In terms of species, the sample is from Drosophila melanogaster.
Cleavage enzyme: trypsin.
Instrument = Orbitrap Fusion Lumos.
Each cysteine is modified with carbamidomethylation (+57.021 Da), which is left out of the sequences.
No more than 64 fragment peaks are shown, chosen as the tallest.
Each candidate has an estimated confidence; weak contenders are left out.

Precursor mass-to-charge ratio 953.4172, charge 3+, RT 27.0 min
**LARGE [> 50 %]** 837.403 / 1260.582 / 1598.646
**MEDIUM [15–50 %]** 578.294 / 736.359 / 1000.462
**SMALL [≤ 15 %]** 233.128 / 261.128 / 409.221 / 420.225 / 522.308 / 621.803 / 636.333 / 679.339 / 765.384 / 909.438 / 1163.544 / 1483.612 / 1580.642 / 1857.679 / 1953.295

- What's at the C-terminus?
  Arginine (R)

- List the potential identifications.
  1) HTAVLNEGSSQEDDDPYYTGTGTGSTR | 0.99

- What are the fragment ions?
  409.221,b4
420.225,y4
522.308,b5
578.294,y6
621.803,y12-H2O^2
679.339,y7
736.359,y8
765.384,b7
837.403,y9
909.438,b9
1000.462,y10
1163.544,y11
1260.582,y12
1483.612,b14
1580.642,b15-H2O
1598.646,b15

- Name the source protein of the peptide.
  5'-AMP-activated protein kinase subunit beta-1 (alc, A1Z7Q8), residues 77 to 103.

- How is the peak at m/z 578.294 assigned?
  m/z 578.294 = y6; the last 6 residues (GTGSTR), charge 1+.

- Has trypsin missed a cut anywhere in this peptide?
  No, none.